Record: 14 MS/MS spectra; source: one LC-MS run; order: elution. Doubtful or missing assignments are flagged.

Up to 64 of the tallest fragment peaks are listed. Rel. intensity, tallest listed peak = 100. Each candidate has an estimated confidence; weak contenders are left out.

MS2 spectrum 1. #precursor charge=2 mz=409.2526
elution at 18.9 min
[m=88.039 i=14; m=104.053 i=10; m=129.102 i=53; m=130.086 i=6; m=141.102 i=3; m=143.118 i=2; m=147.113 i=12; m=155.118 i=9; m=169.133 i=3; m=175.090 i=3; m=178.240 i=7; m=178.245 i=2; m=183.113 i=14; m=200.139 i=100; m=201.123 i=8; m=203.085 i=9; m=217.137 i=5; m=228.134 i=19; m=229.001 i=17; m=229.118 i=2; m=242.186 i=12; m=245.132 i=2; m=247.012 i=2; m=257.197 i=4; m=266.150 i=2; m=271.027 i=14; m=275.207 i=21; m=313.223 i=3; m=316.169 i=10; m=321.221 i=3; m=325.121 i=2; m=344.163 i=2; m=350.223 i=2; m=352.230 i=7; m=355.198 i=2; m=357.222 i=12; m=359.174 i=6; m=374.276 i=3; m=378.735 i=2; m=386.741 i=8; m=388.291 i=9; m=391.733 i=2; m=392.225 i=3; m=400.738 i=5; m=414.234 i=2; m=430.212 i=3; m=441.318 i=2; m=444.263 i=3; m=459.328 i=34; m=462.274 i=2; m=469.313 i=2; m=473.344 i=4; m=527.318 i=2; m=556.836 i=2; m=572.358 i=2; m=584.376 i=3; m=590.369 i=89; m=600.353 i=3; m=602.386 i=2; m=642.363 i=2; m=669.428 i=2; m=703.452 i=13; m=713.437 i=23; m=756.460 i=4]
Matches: {"NLMALKK": "99%"}
Elemental formula: C36H68N10O9S; Monoisotopic mass: 816.4891 Da; Precursor neutral mass: 816.491 Da
Assigned peaks: y(1) = 147.113; y(2) = 275.207; y(3) = 388.291; y(4) = 459.328; y(5) = 590.369; y(6) = 703.452; y(6)++ = 352.230; b(2) = 228.134; b(3) = 359.174; b(4) = 430.212; y(1)-H2O = 129.102; y(1)-NH3 = 130.086; y(2)-H2O = 257.197; y(4)-H2O = 441.318; a(2) = 200.139; prec-NH3++ = 400.738; internal MA-CO = 175.090; internal MA = 203.085; internal LM-CO = 217.137; internal LM = 245.132; internal ALK = 313.223; internal LMA = 316.169; internal MALK = 444.263; M immonium = 104.053
Likely co-fragmented peptide: LKDIGPEVVKK (3+), giving b(2) = 242.186; y(3) = 374.276; y(4) = 473.344; b(5) = 527.318; y(5) = 602.386; y(7) = 756.460

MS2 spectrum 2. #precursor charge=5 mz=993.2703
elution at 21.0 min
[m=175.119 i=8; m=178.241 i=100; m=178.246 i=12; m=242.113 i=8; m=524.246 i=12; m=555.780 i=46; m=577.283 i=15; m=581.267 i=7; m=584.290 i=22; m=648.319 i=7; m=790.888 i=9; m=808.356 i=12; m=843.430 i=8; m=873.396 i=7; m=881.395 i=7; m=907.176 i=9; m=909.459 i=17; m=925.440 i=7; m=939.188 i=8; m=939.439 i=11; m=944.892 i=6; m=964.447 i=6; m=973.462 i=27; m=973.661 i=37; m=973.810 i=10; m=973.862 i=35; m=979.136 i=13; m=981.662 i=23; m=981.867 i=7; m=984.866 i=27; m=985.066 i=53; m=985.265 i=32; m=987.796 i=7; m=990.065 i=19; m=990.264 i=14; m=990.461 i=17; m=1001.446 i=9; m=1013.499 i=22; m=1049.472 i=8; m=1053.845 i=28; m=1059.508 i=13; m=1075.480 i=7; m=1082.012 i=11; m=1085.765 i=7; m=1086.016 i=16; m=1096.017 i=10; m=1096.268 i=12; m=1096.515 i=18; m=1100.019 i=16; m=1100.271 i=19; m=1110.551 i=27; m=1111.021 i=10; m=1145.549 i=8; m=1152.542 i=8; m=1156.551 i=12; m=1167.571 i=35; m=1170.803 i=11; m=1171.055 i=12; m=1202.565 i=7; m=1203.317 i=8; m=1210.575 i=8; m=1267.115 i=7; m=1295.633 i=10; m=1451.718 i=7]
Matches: no reliable match
Precursor neutral mass: 4961.315 Da

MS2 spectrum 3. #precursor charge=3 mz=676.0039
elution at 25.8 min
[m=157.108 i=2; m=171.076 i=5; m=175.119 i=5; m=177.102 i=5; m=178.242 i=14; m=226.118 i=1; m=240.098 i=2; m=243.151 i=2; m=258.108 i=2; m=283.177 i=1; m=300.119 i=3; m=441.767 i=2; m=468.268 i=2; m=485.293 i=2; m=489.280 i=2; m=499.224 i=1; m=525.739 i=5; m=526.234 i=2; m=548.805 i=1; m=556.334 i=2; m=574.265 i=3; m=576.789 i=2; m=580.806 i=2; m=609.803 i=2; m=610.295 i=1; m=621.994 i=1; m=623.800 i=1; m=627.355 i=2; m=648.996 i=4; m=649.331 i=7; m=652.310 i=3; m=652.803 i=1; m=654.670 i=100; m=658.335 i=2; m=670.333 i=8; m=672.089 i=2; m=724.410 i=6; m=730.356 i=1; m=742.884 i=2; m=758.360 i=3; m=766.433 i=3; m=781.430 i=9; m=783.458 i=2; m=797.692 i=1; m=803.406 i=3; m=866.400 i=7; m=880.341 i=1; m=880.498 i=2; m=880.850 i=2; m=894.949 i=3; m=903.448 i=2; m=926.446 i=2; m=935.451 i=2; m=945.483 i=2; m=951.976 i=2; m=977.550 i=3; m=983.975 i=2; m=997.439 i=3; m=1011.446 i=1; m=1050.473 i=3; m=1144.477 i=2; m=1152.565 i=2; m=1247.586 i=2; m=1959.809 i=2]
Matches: {"RSYVSSGEMM[Oxidation]VGGLAPGRR": "90%"}
Elemental formula: C83H140N28O27S2; Monoisotopic mass: 2024.9884 Da; Precursor neutral mass: 2024.990 Da
Assigned peaks: y(1) = 175.119; y(4) = 485.293; y(4)++ = 243.151; y(5) = 556.334; y(8) = 783.458; y(9)++ = 441.767; y(11)++ = 580.806; y(18)++ = 935.451; b(8) = 866.400; b(9) = 997.439; b(9)++ = 499.224; b(10) = 1144.477; b(18)++ = 926.446; y(1)-H2O = 157.108; y(4)-NH3 = 468.268; y(8)-NH3 = 766.433; y(11)-CH4SO++ = 548.805; y(18)-CH4SO++ = 903.448; prec-CH4SO+++ = 654.670; prec-NH3+++ = 670.333

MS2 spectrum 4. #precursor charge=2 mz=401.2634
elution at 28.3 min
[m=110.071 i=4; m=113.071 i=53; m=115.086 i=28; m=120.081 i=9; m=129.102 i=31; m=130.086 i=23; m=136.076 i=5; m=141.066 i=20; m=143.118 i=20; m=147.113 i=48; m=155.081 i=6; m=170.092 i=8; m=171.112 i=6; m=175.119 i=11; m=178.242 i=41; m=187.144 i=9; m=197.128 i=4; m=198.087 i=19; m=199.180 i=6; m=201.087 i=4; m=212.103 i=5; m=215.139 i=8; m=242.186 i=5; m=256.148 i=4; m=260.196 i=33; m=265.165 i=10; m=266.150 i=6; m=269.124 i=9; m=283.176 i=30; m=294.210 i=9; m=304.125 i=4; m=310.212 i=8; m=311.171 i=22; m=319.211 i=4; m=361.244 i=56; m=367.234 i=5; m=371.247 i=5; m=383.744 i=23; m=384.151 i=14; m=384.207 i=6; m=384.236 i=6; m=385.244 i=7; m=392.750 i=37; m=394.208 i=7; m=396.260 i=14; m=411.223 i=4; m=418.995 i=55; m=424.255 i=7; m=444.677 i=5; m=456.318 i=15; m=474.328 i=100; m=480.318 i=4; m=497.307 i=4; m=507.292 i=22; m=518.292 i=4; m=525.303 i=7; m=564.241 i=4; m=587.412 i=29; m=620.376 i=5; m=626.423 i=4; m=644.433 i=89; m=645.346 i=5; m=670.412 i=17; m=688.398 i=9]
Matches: {"KITAQIK": "35%", "KLTAQLK": "30%"}
Precursor neutral mass: 800.512 Da
Assigned peaks (top candidate): y(1) = 147.113; y(2) = 260.196; b(2) = 242.186; y(1)-H2O = 129.102; y(1)-NH3 = 130.086; b(4)-H2O = 396.260; b(5)-NH3 = 525.303; b(6)-H2O++ = 319.211; prec-NH3++ = 392.750

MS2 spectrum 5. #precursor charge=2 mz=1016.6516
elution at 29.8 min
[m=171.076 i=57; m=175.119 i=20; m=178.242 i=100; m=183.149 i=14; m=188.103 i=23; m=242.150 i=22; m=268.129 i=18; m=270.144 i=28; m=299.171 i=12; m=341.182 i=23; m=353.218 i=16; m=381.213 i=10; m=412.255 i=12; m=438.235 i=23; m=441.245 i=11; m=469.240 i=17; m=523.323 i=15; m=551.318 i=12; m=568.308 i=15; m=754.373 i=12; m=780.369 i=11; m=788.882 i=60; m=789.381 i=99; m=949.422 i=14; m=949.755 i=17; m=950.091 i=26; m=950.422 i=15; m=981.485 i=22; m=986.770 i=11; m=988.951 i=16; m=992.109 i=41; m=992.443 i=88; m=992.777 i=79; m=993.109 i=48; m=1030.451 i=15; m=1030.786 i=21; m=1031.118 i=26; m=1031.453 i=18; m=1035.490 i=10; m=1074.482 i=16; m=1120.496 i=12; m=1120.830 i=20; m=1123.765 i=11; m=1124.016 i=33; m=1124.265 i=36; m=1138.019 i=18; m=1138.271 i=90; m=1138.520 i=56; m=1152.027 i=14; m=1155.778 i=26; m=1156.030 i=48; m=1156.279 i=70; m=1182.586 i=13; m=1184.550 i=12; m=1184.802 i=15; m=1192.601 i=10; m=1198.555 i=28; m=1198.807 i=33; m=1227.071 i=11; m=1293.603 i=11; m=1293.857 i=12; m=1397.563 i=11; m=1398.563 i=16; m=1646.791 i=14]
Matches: no reliable match
Precursor neutral mass: 2031.289 Da

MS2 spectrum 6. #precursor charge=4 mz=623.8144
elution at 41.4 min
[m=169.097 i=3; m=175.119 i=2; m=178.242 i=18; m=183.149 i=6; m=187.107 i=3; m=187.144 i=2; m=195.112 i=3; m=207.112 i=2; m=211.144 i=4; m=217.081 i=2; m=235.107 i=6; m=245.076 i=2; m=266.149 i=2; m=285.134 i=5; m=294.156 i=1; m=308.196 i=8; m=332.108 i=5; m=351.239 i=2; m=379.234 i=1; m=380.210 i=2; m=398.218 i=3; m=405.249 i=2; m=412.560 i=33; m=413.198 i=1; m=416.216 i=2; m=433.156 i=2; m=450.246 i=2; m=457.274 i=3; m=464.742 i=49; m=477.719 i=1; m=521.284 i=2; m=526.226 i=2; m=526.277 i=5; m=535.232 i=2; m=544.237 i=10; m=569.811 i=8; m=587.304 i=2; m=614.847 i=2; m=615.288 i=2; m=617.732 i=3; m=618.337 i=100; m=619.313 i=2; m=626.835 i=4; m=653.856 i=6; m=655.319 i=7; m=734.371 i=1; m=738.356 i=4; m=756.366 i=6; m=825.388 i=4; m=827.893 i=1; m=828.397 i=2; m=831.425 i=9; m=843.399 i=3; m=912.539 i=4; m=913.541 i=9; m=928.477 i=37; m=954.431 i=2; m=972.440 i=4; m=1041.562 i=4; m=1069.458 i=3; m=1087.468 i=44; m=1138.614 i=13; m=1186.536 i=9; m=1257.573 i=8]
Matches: {"FHLQETSEDVAPPLPPFHFQR": "99%"}
Elemental formula: C116H166N30O32; Monoisotopic mass: 2491.2284 Da; Precursor neutral mass: 2491.228 Da
Assigned peaks: y(1) = 175.119; y(3) = 450.246; y(4) = 587.304; y(4)++ = 294.156; y(5) = 734.371; y(6) = 831.425; y(6)++ = 416.216; y(7) = 928.477; y(7)++ = 464.742; y(8) = 1041.562; y(8)++ = 521.284; y(9) = 1138.614; y(9)++ = 569.811; y(9)+++ = 380.210; y(10)++ = 618.337; y(10)+++ = 412.560; y(11)++ = 653.856; b(2) = 285.134; b(3) = 398.218; b(4) = 526.277; b(5) = 655.319; b(6) = 756.366; b(7) = 843.399; b(8) = 972.440; b(9) = 1087.468; b(9)++ = 544.237; b(10) = 1186.536; b(11) = 1257.573; b(6)-H2O = 738.356; b(7)-H2O = 825.388; b(7)-H2O++ = 413.198; b(8)-H2O = 954.431; b(8)-H2O++ = 477.719; b(9)-H2O = 1069.458; b(9)-H2O++ = 535.232; prec-H2O++++ = 619.313; internal AP = 169.097; internal PL-CO = 183.149; internal PP = 195.112; internal PL = 211.144; internal SE = 217.081; internal ED = 245.076; internal APP = 266.149; internal PPL = 308.196; internal SED = 332.108; internal APPL = 379.234; internal PPLP = 405.249; internal TSED = 433.156

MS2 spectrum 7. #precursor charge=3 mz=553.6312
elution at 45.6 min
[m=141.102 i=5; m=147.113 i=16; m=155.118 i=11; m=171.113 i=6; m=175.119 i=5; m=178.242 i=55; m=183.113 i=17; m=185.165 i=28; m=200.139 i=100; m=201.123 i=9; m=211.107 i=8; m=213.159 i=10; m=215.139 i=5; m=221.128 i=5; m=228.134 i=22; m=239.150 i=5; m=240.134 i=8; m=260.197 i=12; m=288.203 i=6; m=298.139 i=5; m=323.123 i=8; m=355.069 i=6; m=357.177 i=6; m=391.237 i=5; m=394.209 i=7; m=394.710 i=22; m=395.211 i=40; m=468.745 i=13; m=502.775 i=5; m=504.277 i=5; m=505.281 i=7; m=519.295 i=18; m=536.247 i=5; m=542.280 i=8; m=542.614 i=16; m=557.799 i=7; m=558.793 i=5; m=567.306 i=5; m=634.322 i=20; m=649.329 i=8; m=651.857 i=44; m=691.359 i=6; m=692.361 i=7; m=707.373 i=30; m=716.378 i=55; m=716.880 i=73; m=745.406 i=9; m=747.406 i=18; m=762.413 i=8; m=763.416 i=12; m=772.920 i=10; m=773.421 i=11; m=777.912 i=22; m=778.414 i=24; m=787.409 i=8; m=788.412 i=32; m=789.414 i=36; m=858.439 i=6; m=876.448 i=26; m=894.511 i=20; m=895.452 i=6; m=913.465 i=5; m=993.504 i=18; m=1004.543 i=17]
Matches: {"NLEGLQKEIDQMIK": "99%"}
Elemental formula: C71H123N19O24S; Monoisotopic mass: 1657.8709 Da; Precursor neutral mass: 1657.872 Da
Assigned peaks: y(1) = 147.113; y(2) = 260.197; y(3) = 391.237; y(4) = 519.295; y(5) = 634.322; y(6) = 747.406; y(7) = 876.448; y(8) = 1004.543; y(8)++ = 502.775; y(11)++ = 651.857; y(12)++ = 716.378; y(13)++ = 772.920; b(2) = 228.134; b(3) = 357.177; y(7)-H2O = 858.439; y(9)-H2O++ = 557.799; y(12)-H2O++ = 707.373; b(2)-NH3 = 211.107; b(8)-NH3 = 895.452; b(9)-H2O++ = 504.277; a(2) = 200.139; internal GL = 171.113; y(12)++ iso1 = 716.880; y(13)++ iso1 = 773.421

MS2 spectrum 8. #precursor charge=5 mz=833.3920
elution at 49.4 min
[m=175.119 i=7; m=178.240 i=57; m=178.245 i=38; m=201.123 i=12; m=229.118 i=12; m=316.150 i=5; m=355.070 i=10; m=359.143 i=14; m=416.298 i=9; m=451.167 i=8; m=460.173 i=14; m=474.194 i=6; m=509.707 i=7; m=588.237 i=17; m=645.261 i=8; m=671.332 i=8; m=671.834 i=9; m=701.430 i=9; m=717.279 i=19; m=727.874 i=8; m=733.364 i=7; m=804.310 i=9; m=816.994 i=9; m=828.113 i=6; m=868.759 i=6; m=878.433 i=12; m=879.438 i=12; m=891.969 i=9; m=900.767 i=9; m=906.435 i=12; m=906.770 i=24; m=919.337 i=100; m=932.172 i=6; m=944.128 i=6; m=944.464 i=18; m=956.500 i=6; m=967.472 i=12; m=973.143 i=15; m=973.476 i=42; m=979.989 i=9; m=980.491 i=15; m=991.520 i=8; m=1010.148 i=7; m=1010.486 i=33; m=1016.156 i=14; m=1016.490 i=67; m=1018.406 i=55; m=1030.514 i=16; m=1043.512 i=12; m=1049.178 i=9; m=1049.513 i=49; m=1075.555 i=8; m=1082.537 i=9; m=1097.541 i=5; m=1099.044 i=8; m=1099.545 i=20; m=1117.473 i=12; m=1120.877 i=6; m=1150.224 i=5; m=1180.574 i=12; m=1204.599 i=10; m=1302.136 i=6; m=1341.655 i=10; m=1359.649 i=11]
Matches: {"RDDSNESDVVESLDEIYHTGTFAQIHEMQDLGDKLR": "99%"}
Elemental formula: C175H272N50O66S; Monoisotopic mass: 4161.9185 Da; Precursor neutral mass: 4161.924 Da
Assigned peaks: y(1) = 175.119; y(3) = 416.298; y(6) = 701.430; y(9) = 1075.555; y(10) = 1204.599; y(11) = 1341.655; y(11)++ = 671.332; y(12)++ = 727.874; y(17)++ = 979.989; y(18)++ = 1030.514; y(19)++ = 1099.044; y(20)++ = 1180.574; y(23)+++ = 906.435; y(24)+++ = 944.128; y(25)+++ = 973.143; y(26)+++ = 1016.156; y(27)+++ = 1049.178; b(4) = 474.194; b(5) = 588.237; b(6) = 717.279; b(6)++ = 359.143; b(7) = 804.310; b(8) = 919.337; b(8)++ = 460.173; b(9) = 1018.406; b(9)++ = 509.707; b(10) = 1117.473; b(8)-H2O++ = 451.167; internal SL = 201.123; internal VE = 229.118; internal VES = 316.150; y(11)++ iso1 = 671.834; y(23)+++ iso1 = 906.770; y(24)+++ iso1 = 944.464; y(25)+++ iso1 = 973.476; y(17)++ iso1 = 980.491; y(19)++ iso1 = 1099.545

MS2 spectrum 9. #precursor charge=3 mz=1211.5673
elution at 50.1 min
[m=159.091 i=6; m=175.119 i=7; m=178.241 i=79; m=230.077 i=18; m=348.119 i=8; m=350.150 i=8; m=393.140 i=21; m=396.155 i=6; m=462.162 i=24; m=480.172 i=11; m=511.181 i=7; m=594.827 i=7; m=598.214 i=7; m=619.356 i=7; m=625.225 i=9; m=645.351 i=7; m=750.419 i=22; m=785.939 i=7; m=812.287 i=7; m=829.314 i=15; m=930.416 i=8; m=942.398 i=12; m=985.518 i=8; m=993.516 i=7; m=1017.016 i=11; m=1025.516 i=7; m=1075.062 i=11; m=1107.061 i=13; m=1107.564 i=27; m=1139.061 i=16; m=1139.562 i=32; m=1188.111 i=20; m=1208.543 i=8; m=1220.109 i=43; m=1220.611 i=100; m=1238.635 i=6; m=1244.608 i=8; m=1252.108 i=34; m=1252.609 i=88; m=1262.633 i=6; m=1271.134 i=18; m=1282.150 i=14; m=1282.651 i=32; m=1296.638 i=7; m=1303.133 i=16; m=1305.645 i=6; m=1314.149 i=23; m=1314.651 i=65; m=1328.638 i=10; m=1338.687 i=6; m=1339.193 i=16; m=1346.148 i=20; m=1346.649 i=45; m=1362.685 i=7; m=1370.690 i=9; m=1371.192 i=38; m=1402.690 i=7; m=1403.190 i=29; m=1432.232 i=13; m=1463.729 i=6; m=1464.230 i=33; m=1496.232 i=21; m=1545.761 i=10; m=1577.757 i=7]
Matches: {"NDYSYWLSTPEPM[Oxidation]PM[Oxidation]SMAPITGENIRPFISR": "45%", "NDYSYWLSTPEPM[Oxidation]PMSM[Oxidation]APITGENIRPFISR": "40%"}
Precursor neutral mass: 3631.680 Da
Assigned peaks (top candidate): y(1) = 175.119; y(5) = 619.356; y(10)++ = 594.827; y(11)++ = 645.351; y(13)++ = 750.419; y(14)++ = 785.939; y(18)++ = 1017.016; y(20)++ = 1139.061; y(22)++ = 1252.108; y(24)++ = 1346.148; y(25)++ = 1402.690; b(2) = 230.077; b(3) = 393.140; b(4) = 480.172; b(6) = 829.314; b(7) = 942.398; y(20)-CH4SO++ = 1107.061; y(22)-CH4SO++ = 1220.109; y(24)-CH4SO++ = 1314.149; y(25)-CH4SO++ = 1370.690; b(4)-H2O = 462.162; b(5)-H2O = 625.225; b(6)-NH3 = 812.287; W immonium = 159.091; y(20)-CH4SO++ iso1 = 1107.564; y(20)++ iso1 = 1139.562; y(22)-CH4SO++ iso1 = 1220.611; y(22)++ iso1 = 1252.609; y(24)-CH4SO++ iso1 = 1314.651; y(24)++ iso1 = 1346.649

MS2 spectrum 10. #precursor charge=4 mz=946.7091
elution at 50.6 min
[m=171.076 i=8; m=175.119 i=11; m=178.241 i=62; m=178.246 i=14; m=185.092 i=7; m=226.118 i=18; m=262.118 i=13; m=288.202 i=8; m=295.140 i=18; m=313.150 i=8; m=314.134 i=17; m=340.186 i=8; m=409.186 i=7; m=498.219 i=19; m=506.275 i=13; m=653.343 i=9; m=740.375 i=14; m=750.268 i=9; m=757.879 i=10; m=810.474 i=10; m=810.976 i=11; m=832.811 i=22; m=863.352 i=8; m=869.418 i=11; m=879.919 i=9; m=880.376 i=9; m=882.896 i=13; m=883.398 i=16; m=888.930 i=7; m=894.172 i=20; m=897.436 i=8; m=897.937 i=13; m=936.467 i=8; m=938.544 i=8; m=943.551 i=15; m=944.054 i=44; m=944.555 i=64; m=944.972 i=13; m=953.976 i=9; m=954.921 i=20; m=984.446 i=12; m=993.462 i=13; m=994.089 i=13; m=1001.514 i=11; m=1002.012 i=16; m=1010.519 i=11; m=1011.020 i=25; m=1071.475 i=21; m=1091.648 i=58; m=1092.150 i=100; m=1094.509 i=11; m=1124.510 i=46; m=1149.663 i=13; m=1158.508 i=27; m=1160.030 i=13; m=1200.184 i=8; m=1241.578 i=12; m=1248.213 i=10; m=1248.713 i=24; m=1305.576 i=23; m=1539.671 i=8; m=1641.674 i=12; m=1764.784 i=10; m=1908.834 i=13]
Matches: {"QHEADADLINAGKETVTILPGASFFSSDESFAM[Oxidation]IR": "90%"}
Elemental formula: C165H255N43O57S; Monoisotopic mass: 3782.8098 Da; Precursor neutral mass: 3782.807 Da
Assigned peaks: y(1) = 175.119; y(2) = 288.202; y(4) = 506.275; y(5) = 653.343; y(6) = 740.375; y(7) = 869.418; y(8) = 984.446; y(9) = 1071.475; y(10) = 1158.508; y(11) = 1305.576; y(13) = 1539.671; y(16) = 1764.784; y(16)++ = 882.896; b(8) = 880.376; b(9) = 993.462; b(17)++ = 897.436; b(18)++ = 953.976; b(19)++ = 1010.519; y(10)-CH4SO = 1094.509; y(11)-CH4SO = 1241.578; b(7)-NH3 = 750.268; b(8)-NH3 = 863.352; b(17)-NH3++ = 888.930; b(18)-H2O++ = 944.972; b(19)-H2O++ = 1001.514; b(19)-NH3++ = 1002.012; internal PGA = 226.118; internal PGAS = 313.150; y(16)++ iso1 = 883.398; b(17)++ iso1 = 897.937; b(19)++ iso1 = 1011.020

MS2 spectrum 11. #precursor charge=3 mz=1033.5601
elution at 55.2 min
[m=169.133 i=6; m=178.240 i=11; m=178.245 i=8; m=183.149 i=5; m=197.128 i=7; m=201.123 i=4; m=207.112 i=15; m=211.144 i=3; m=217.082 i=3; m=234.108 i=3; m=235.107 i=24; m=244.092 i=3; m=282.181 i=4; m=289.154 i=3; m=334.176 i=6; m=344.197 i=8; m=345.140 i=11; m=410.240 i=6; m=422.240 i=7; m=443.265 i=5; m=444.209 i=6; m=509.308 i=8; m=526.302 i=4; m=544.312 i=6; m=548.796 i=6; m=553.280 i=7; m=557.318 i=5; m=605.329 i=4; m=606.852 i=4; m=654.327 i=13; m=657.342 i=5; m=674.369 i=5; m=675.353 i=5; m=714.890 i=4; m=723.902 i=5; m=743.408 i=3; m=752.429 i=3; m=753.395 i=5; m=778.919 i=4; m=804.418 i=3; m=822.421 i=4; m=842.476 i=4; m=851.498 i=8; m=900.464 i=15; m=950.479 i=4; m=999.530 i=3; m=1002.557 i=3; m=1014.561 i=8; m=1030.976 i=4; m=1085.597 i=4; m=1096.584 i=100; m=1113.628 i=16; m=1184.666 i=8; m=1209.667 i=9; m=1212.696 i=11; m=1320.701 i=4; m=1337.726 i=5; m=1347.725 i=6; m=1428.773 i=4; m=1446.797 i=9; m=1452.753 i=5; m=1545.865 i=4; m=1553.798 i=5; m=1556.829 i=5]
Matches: {"AYVPIAQVKDVYVVTDQIPVFVTMFQK": "99%"}
Elemental formula: C147H228N32O39S; Monoisotopic mass: 3097.6562 Da; Precursor neutral mass: 3097.658 Da
Assigned peaks: y(3) = 422.240; y(4) = 553.280; y(5) = 654.327; y(6) = 753.395; y(7) = 900.464; y(8) = 999.530; y(9) = 1096.584; y(9)++ = 548.796; y(10) = 1209.667; y(11) = 1337.726; y(12) = 1452.753; y(13) = 1553.798; b(2) = 235.107; b(3) = 334.176; b(5) = 544.312; b(7) = 743.408; b(8) = 842.476; b(10) = 1085.597; b(11) = 1184.666; b(12) = 1347.725; b(12)++ = 674.369; b(13) = 1446.797; b(13)++ = 723.902; b(14) = 1545.865; y(11)-NH3 = 1320.701; b(5)-H2O = 526.302; b(13)-H2O++ = 714.890; a(2) = 207.112; internal VP-CO = 169.133; internal PI-CO = 183.149; internal VP = 197.128; internal VT = 201.123; internal PI = 211.144; internal TD = 217.082; internal DQ = 244.092; internal PIA = 282.181; internal PVF = 344.197; internal TDQ = 345.140; internal PIAQ = 410.240; internal PVFV = 443.265; internal VTDQ = 444.209; internal PIAQV = 509.308; internal PVFVTM = 675.353

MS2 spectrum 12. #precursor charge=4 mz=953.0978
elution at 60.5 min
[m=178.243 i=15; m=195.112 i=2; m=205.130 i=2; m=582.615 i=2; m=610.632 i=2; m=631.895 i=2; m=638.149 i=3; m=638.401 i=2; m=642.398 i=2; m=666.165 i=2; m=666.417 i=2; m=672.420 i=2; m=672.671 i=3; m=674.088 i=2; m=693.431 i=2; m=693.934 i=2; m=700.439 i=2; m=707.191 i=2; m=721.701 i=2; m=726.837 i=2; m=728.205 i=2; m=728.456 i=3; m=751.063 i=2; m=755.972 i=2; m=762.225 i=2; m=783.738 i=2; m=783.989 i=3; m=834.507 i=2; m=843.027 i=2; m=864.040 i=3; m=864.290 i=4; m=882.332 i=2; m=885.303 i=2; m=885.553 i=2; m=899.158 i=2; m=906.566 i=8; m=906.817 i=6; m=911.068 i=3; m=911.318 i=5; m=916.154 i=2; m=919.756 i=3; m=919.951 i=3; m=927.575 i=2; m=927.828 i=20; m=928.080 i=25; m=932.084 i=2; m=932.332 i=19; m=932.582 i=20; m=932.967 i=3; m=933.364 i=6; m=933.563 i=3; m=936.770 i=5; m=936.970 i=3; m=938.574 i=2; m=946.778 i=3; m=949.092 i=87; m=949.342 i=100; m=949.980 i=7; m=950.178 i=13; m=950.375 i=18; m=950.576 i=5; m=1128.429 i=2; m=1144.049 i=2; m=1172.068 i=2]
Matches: none found
Precursor neutral mass: 3808.362 Da

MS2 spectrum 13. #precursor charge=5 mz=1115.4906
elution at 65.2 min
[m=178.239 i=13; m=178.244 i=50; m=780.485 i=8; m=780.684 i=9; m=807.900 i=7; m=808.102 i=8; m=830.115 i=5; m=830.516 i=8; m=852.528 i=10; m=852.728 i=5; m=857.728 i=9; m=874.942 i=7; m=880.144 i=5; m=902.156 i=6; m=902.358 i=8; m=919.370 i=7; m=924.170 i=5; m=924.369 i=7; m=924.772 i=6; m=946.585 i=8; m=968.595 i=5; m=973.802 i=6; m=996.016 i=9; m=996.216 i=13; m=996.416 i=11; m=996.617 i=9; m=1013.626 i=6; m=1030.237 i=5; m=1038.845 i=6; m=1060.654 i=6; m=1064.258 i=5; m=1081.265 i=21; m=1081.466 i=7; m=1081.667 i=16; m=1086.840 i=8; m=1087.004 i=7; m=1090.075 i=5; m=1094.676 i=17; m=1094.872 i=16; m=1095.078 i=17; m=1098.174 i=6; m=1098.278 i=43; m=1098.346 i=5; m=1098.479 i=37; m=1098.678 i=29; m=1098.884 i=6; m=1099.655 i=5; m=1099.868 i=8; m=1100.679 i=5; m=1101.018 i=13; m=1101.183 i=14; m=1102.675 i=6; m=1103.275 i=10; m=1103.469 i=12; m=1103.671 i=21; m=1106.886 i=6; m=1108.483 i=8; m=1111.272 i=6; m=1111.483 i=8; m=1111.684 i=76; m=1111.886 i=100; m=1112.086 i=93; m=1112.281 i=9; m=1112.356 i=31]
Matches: none found
Precursor neutral mass: 5572.417 Da

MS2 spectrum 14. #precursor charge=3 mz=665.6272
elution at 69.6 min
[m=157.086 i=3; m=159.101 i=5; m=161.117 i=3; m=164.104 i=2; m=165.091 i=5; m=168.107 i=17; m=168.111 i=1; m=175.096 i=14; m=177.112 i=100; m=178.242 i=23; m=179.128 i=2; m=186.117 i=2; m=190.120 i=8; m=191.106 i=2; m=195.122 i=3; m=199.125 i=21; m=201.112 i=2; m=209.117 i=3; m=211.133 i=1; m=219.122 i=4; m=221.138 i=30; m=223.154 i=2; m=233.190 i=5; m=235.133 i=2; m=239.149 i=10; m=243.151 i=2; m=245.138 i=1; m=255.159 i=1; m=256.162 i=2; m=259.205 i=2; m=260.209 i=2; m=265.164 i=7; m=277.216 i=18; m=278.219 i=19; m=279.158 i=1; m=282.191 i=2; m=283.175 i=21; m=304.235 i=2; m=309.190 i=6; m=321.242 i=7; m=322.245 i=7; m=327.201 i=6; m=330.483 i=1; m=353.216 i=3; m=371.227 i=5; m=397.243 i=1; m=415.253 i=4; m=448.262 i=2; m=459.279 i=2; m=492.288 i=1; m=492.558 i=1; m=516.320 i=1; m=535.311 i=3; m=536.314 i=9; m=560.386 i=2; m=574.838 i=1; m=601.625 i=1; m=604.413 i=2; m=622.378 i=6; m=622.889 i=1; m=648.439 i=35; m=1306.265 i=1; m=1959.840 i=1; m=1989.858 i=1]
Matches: unidentified
Precursor neutral mass: 1993.860 Da

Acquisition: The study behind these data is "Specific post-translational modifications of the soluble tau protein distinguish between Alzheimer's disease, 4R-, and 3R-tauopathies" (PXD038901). Source organism: Homo sapiens. The sample: material: post mortem brain cortex. enzyme=trypsin. MS/MS on Orbitrap Fusion Lumos, fragmentation by HCD.